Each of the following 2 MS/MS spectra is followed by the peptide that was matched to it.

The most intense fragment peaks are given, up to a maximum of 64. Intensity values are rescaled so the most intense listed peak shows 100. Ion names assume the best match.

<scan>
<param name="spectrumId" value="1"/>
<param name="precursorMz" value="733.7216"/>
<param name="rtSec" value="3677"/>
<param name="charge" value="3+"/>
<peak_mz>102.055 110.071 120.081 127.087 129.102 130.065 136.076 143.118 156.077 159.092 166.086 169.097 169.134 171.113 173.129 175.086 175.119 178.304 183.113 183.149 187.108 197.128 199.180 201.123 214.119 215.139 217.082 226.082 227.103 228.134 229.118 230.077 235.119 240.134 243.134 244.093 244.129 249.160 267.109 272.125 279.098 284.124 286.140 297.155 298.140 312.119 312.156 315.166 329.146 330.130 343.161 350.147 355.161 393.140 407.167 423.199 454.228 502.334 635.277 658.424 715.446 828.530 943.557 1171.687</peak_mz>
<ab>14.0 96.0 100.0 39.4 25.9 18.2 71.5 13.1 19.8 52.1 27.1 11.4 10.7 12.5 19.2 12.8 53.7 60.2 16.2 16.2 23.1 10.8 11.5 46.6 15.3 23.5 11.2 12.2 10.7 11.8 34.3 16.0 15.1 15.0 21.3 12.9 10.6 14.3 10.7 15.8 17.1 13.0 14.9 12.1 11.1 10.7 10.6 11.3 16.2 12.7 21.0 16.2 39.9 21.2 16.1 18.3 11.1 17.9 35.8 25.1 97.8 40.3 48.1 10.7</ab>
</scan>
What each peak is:
immonium E 102.055
y1 175.119
internal GGV 214.119
internal IGG 228.134
a3 244.129
b3 272.125
internal DIG 286.140
internal EEA-H2O 312.119
internal GGVT 315.166
internal EEA 330.130
internal VEN 343.161
b4-H2O 355.161
b5-H2O 454.228
y4 502.334
y6 658.424
y7 715.446
y8 828.530
y9 943.557
Proposed sequence: DGVTVEEAVENIDIGGVTLLR
Conf.: probable, 90%
Modified residues: none
Monoisotopic mass: 2198.1430 Da
Intensity explained: 30%
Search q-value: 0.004
Protein match: Bifunctional purine biosynthesis protein ATIC (O3P69_017433, A0AAW0TWC8)

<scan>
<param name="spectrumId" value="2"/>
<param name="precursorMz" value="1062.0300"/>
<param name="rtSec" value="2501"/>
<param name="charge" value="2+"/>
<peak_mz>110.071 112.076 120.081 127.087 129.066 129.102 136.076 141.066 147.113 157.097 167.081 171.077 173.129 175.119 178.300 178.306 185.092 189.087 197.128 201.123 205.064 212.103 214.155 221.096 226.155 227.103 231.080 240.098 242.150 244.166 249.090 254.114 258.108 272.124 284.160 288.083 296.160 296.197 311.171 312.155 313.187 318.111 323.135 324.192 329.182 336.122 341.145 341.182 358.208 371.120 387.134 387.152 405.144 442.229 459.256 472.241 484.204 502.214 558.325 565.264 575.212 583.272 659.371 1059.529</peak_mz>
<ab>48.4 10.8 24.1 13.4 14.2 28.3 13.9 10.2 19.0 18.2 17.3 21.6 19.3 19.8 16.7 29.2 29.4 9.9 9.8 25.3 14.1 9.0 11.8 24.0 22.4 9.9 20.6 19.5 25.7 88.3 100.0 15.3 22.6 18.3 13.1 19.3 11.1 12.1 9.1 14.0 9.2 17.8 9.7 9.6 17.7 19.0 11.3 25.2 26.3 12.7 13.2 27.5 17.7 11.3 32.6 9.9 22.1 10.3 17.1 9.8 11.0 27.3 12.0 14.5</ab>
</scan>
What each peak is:
y1-H2O 129.102
y1 147.113
b2-CH4SO 185.092
a2 221.096
y2-H2O 226.155
b2-H2O 231.080
y2 244.166
b2 249.090
b3-CH4SO 272.124
internal GDD 288.083
internal SIQ-H2O 311.171
b3-H2O 318.111
internal SIQ 329.182
b3 336.122
y3-NH3 341.182
y3 358.208
internal VGDD 387.152
b4-H2O 405.144
y4-NH3 442.229
y4 459.256
y5 558.325
y6 659.371
y10 1059.529
Proposed sequence: M[Oxidation]TSSTSIQIVGDDLTVTNPK
Conf.: probable, 90%
Modified residues: oxidation on M1
Monoisotopic mass: 2122.0464 Da
Intensity explained: 48%
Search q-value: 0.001
Protein match: Enolase (O3P69_015261, A0AAW0T5Y7)

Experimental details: The sample was sourced from Scylla paramamosain. Proteolytic enzyme: trypsin. Fragmentation was carried out by HCD, with Orbitrap Fusion Lumos as the instrument.